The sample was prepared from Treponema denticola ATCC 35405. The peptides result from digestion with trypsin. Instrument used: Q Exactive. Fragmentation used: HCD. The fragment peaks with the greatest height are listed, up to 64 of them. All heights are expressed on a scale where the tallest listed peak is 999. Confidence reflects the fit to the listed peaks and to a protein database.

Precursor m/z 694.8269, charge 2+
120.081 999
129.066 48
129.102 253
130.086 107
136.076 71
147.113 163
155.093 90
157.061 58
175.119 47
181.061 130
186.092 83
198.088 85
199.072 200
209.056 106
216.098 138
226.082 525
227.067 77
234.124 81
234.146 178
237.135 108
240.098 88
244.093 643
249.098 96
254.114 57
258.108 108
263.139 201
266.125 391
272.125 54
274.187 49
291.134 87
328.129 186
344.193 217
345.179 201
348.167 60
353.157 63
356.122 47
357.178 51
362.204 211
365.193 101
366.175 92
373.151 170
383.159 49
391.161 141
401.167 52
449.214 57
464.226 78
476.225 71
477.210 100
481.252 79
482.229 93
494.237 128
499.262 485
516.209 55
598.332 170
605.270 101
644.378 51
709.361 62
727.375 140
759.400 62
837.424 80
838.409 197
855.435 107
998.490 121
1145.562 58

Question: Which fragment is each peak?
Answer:
147.113,y1
234.146,y2
362.204,y3
499.262,y4
598.332,y5
727.375,y6
855.435,y7
998.490,y8
1145.562,y9
244.093,b2
391.161,b3
129.102,y1-H2O
130.086,y1-NH3
344.193,y3-H2O
345.179,y3-NH3
481.252,y4-H2O
709.361,y6-H2O
837.424,y7-H2O
838.409,y7-NH3
226.082,b2-H2O
227.067,b2-NH3
373.151,b3-H2O
516.209,b4-H2O
216.098,a2
237.135,int(VH)
240.098,int(QE-H2O)
254.114,int(E(me)Q-H2O)
258.108,int(QE)
263.139,int(FE(me)-CO)
266.125,int(HQ)
272.125,int(E(me)Q)
291.134,int(FE(me))
348.167,int(EVH-H2O)
353.157,int(HQS)
357.178,int(QEV)
365.193,int(VHQ)
366.175,int(EVH)
383.159,int(E(me)QE-H2O)
401.167,int(E(me)QE)
494.237,int(QEVH)
120.081,imm. F

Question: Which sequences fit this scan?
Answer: ENFE(me)QEVHQSK (prob. 0.90)

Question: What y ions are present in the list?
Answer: y1, y2, y3, y4, y5, y6, y7, y8 and y9.

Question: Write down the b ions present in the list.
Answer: b2 and b3.

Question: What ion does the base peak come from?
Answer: At m/z 120.081 the ion is imm. F, which denotes the immonium ion of phenylalanine.

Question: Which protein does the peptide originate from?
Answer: Thioredoxin (trxA, Q73PQ3), residues 7 to 17.